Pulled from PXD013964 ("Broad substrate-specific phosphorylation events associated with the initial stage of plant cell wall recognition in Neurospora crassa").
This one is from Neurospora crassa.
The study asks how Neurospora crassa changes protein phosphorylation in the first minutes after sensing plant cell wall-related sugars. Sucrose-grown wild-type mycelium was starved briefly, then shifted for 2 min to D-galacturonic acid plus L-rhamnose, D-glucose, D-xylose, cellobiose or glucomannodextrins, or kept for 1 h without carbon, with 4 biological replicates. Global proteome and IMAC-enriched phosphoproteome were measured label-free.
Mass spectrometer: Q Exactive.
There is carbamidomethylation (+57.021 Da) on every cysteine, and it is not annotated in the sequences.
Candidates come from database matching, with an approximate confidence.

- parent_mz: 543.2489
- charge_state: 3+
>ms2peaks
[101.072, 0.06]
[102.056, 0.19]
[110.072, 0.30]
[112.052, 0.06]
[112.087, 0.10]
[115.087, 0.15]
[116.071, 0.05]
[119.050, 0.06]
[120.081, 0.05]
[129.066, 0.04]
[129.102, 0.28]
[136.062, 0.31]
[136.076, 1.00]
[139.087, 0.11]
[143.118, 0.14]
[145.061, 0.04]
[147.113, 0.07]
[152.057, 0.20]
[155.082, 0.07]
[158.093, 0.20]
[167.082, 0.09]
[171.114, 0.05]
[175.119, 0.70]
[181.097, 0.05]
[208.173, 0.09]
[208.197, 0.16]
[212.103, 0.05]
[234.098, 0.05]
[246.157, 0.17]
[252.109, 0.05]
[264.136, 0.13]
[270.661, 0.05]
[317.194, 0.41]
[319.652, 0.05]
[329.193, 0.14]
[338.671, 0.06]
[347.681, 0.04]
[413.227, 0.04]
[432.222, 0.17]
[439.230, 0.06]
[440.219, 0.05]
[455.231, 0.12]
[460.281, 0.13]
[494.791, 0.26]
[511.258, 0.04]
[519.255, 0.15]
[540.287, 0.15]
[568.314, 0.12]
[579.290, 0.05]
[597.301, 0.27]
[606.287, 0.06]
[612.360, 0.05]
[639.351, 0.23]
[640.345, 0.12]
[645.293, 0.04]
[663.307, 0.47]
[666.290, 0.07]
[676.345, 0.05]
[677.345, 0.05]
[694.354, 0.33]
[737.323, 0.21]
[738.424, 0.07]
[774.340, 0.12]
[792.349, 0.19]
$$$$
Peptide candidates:
  KADT[Phospho]GIAVEGSSDAAR	99%
Formula: C62H107N20O29P
Theoretical neutral mass: 1626.7250 Da
Precursor error: -0.1 ppm
Share of listed intensity explained: 39%
Precursor neutral mass: 1626.725 Da
Peak labels: 102.056 Imm-E, 112.087 Imm-R-NH3, 175.119 y1, 246.157 y2, 317.194 y3, 432.222 y4, 455.231 b5-H3PO4, 519.255 y5, 568.314 b6-H3PO4, 606.287 y6, 639.351 b7-H3PO4, 640.345 b7-H3PO4+i, 645.293 y7-H2O, 663.307 y7, 666.290 b6, 737.323 b7, 738.424 b8-H3PO4, 774.340 y8-H2O, 792.349 y8